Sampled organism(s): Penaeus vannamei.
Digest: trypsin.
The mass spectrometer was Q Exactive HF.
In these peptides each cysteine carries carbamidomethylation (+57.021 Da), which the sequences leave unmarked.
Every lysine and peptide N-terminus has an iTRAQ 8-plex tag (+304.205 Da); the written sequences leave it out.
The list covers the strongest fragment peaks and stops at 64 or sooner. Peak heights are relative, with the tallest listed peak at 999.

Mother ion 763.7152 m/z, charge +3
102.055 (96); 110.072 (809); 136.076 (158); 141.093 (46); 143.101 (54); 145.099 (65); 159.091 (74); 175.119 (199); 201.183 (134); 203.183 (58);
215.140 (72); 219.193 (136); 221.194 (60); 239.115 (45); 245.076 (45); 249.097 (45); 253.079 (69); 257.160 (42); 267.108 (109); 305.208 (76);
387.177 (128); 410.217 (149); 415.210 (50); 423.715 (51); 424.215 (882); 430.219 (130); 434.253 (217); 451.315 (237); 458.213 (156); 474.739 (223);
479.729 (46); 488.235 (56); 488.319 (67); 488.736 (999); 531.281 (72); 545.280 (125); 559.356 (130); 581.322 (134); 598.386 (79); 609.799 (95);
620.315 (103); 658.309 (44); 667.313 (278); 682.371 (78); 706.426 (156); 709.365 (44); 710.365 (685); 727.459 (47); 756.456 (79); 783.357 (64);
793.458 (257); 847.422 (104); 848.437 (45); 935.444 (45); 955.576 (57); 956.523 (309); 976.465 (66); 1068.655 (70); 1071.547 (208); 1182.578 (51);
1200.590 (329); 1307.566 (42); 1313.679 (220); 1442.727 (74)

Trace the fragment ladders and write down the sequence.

The 3+ precursor at m/z 763.7152 corresponds to a neutral mass of 2288.124 Da.

y ladder, starting at 19.018 for water plus a proton, read from the C-terminus:
y1 175.119: +156.101 = R
y ion 488.319: +313.200 = residues not identified by this step
y ion 559.356: +71.037 = A
y ion 706.426: +147.070 = F
y ion 793.458: +87.032 = S
y ion 956.523: +163.065 = Y
y ion 1071.547: +115.024 = D
y ion 1200.590: +129.043 = E
y ion 1313.679: +113.089 = L/I
y ion 1442.727: +129.048 = E
Between the last y ion and the whole peptide (MH+): 846.40 = residues not identified by this step

b series, read from the N-terminus, starting from a proton (1.007):
b1 434.253: +433.246 = E with the terminal +304.21
b2 581.322: +147.069 = F
b3 710.365: +129.043 = E
b4 847.422: +137.057 = H
b5 976.465: +129.043 = E

Putting the steps together: EFEHELEDYSFA<313.200>R. This is not a full sequence. L stands for leucine or isoleucine, which have the same mass.

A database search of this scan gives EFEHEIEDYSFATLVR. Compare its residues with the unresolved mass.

TLV accounts for the 313.200 gap (calc. 313.200).
The whole peptide comes to 2288.127 Da, against 2288.124 measured.

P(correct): 0.99
Explained peaks: 102.06 is imm E, 110.07 is imm H, 136.08 is imm Y, 175.12 is y1, 215.14 is int TL, 239.12 is int EH-CO, 245.08 is int ED, 249.10 is int EH-H2O, 257.16 is y2-NH3, 267.11 is int EH, 415.21 is b4-H2O 2+, 424.22 is b4 2+, 434.25 is b1, 479.73 is b5-H2O 2+, 488.32 is y4, 488.74 is b5 2+, 545.28 is b6 2+, 559.36 is y5, 581.32 is b2, 609.80 is b7 2+, 658.31 is b8-H2O 2+, 667.31 is b8 2+, 682.37 is a3, 706.43 is y6, 710.37 is b3, 783.36 is b10-H2O 2+, 793.46 is y7, 847.42 is b4, 956.52 is y8, 976.47 is b5, 1071.55 is y9, 1182.58 is y10-H2O, 1200.59 is y10, 1313.68 is y11, 1442.73 is y12